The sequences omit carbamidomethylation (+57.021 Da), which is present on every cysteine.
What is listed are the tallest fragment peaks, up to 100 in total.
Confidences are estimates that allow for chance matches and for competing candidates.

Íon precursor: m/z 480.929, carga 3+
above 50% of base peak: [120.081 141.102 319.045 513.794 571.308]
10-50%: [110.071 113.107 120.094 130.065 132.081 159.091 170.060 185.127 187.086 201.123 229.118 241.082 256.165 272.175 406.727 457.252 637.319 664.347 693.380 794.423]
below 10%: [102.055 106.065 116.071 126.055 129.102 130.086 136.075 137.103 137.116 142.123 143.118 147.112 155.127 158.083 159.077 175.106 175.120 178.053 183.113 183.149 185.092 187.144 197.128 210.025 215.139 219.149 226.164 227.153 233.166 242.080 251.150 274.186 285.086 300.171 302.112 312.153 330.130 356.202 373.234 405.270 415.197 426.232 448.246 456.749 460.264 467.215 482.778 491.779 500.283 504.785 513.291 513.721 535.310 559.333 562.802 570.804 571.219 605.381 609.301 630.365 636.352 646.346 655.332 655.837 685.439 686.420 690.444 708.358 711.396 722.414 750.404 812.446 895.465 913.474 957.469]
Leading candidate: LWDLTTGTTTR[+10.0083]R[+10.0083]
Confidence: 99%
Modified residues: a heavy SILAC label on R11 and a heavy SILAC label on R12; Calculated mass: 1439.7636 Da; Matched intensity: 30%; Backbone bonds with an ion: 7 of 11; Protein: Small ribosomal subunit protein RACK1 (RACK1, P63244); Residues: 89-100; Taxon: Homo sapiens; Precursor neutral mass: 1439.765 Da
Fragment annotation: imm. W = 159.091, y1 = 185.127, a2 = 272.175, b2 = 300.171, y6^2+ = 356.202, y7^2+ = 406.727, b3 = 415.197, y8-H2O^2+ = 448.246, y8^2+ = 457.252, y9-H2O^2+ = 504.785, y9^2+ = 513.794, y10^2+ = 571.308, y11-NH3^2+ = 655.837, y11^2+ = 664.347, y6 = 711.396, y7 = 812.446

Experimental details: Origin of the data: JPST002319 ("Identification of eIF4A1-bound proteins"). The sample was taken from Homo sapiens. Digested with trypsin. These spectra were measured on Q Exactive.